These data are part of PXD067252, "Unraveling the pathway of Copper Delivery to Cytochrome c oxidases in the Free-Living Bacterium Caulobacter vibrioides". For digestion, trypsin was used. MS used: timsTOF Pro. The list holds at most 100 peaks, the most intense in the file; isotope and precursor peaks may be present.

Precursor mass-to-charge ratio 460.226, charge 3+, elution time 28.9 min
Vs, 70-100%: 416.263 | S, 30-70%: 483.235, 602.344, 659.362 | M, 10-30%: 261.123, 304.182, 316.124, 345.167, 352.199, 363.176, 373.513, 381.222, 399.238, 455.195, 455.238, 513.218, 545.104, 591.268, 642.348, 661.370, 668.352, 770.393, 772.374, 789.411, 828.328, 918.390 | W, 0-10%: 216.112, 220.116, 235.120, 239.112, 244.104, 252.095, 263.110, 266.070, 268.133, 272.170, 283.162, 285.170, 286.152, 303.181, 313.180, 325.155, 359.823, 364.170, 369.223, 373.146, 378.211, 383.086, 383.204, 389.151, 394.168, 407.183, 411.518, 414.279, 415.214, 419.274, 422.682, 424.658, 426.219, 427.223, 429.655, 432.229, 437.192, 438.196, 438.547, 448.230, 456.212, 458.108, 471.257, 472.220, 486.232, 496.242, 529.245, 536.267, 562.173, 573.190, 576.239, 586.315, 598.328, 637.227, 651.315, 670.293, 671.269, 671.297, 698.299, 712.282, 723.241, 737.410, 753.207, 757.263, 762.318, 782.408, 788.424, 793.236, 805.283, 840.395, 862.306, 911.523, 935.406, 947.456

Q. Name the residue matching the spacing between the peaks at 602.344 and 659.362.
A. The interval measures 57.018 and matches glycine (G), residue mass 57.021.

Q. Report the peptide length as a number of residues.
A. It has 11 residues.

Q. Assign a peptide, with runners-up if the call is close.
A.
  QHPPMEGWIQR	99%

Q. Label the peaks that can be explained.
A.
416.26,y3
659.36,y5
602.34,y4
770.39,y6-H2O
363.18,b3
345.17,b3-H2O
455.20,internal-PPME
399.24,y3-NH3
591.27,b5
642.35,y5-NH3
698.30,internal-PPMEGW
285.17,y2-H2O
303.18,y2
486.23,internal-EGWI
286.15,y2-NH3

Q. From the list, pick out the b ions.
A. b3 and b5.